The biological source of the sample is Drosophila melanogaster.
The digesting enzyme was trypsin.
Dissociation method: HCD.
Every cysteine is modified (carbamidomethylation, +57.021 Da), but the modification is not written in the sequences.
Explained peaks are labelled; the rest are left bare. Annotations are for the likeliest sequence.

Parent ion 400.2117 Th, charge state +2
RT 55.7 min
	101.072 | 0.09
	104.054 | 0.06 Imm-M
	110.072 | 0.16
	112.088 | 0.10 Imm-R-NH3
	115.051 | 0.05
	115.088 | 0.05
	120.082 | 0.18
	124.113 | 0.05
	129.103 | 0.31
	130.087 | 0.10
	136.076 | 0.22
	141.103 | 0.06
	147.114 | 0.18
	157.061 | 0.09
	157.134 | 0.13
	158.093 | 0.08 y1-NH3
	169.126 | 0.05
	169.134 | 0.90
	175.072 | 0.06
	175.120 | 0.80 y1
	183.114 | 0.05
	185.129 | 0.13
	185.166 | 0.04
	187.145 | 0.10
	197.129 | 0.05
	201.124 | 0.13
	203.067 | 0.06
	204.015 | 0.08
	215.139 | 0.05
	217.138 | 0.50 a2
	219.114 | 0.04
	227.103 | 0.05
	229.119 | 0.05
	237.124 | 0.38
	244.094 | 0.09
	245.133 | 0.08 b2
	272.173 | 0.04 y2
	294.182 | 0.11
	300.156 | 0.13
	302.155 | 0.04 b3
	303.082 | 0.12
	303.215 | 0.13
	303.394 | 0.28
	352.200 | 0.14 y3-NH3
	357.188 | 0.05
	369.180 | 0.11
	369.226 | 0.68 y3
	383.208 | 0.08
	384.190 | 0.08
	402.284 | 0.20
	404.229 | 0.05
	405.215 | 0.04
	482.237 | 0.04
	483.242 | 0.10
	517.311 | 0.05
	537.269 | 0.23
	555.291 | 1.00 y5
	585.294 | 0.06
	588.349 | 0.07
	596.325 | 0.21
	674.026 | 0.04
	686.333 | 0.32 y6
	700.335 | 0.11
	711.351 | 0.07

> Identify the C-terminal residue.
Arginine, written R.

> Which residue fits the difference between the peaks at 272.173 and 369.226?
They sit 97.053 apart, and that matches proline (P) (residue mass 97.053).

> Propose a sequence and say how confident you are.
1) LMGEPPR (0.99)

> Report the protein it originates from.
RH64870p (Ucp4A, Q9VX14), residues 180 to 186.